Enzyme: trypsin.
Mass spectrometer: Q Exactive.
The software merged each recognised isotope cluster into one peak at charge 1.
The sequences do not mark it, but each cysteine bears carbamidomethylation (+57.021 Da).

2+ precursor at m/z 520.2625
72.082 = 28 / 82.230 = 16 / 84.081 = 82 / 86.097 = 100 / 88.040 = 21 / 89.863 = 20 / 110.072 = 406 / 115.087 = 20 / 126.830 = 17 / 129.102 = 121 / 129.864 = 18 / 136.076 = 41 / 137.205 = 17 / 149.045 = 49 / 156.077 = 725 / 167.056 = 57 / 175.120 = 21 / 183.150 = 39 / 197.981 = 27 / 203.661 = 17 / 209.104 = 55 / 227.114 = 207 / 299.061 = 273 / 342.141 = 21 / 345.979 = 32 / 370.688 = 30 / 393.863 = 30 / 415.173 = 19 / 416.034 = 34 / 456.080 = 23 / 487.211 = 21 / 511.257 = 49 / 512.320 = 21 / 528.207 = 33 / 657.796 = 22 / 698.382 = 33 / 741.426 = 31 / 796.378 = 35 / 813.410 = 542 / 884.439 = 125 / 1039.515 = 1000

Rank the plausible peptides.
1. RLLEGEDAH, probability 0.98

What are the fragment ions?
86.097	immonium L/I
88.040	immonium D
110.072	immonium H
156.077	y1
209.104	y2-H2O
227.114	y2
342.141	y3
511.257	prec-H2O 2+
512.320	b4
528.207	y5
698.382	b6
796.378	b7-NH3
813.410	b7
1039.515	prec